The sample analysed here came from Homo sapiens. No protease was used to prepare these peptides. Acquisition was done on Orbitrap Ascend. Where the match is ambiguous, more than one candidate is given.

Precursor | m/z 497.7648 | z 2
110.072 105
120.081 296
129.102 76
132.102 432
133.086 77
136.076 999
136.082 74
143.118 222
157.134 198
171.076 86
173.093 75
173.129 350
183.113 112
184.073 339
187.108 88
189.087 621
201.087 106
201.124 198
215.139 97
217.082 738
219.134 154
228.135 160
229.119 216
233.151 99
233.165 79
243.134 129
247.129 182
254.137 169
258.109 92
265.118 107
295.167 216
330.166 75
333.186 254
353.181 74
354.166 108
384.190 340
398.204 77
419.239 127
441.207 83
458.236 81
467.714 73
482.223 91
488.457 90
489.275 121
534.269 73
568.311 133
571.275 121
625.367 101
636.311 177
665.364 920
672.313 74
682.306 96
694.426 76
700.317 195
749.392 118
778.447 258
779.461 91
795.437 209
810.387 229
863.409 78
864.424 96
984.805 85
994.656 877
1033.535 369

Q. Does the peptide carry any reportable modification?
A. No, none to report.

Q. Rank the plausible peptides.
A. SELPAIHDL - firm

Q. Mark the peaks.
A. 110.072 = imm(H), 132.102 = y1+, 189.087 = a2+, 217.082 = b2+, 229.119 = y2-H2O+, 247.129 = y2+, 330.166 = b3+, 333.186 = y6++, 384.190 = y3+, 419.239 = int PAIH, 534.269 = int PAIHD, 568.311 = y5+, 665.364 = y6+, 778.447 = y7+